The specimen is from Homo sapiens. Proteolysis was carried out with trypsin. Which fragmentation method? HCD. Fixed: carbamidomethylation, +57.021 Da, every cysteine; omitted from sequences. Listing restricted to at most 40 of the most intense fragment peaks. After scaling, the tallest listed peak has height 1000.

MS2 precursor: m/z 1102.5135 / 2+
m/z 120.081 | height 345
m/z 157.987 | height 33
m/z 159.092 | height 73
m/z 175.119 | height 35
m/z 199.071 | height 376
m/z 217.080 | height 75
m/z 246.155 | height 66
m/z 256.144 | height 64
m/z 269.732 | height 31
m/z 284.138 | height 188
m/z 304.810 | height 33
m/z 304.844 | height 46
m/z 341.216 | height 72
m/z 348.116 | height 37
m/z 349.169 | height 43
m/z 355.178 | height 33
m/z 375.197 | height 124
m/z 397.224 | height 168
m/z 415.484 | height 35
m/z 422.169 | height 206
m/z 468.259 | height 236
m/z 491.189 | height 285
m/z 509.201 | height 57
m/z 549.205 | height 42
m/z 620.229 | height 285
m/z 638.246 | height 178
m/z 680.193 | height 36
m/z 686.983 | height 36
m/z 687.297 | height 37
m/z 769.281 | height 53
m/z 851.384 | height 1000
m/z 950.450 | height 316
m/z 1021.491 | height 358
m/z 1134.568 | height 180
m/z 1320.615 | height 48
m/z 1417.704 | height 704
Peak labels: 175.12 y1+ +R, 246.16 y2+ +A, 375.20 y3+ +E, 851.38 y7+, 950.45 y8+ +V, 1021.49 y9+ +A, 1134.57 y10+ +L, 1417.70 y12+ +PW, 422.17 b3-NH3+, 509.20 b4-NH3+, 638.25 b5-NH3+, 769.28 b6-NH3+, 199.07 int. SE-H2O, 217.08 int. SE, 256.14 int. PW-CO, 284.14 int. PW, 397.22 int. PWL, 468.26 int. PWLA, 120.08 Imm-F, 159.09 Imm-W
What it could be:
1. QYFSEMPWLAVPYTDEAR as its M+1 isotope [0.90]
Modified residues: none; Molecular formula: C102H143N23O30S; Intensity explained: 81%; Cleavages seen: 8 of 17; Protein match: Nucleoredoxin (NXN, Q6DKJ4); Species: Homo sapiens; Stretches of unproven order: Q1-M6, P7-W8, P12-D15